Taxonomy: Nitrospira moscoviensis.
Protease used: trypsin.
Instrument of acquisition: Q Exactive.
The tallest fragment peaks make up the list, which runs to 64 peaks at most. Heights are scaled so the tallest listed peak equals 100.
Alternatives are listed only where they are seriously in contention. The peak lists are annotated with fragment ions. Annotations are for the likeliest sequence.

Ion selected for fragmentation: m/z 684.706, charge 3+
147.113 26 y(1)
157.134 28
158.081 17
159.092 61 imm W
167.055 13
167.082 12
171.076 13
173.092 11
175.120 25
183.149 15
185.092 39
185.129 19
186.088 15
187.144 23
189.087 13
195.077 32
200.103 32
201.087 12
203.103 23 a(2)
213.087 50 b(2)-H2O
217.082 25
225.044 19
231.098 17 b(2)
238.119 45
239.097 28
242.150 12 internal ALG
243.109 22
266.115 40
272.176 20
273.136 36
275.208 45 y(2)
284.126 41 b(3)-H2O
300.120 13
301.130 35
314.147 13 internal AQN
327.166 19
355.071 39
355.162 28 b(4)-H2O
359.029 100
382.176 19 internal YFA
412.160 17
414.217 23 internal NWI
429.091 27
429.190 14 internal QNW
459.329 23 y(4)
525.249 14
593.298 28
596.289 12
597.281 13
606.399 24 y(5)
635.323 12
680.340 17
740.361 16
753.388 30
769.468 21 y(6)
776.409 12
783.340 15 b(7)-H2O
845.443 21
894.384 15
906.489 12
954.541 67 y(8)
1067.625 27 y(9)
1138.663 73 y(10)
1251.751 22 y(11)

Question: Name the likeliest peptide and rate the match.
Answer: ETAAQNWIALGQYFAIKK - 0.99

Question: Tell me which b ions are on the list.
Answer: b2.

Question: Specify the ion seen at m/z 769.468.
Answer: m/z 769.468 = y(6); the last 6 residues (YFAIKK), charge 1+.

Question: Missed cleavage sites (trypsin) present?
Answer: The chain stayed uncut after K17, which makes 1.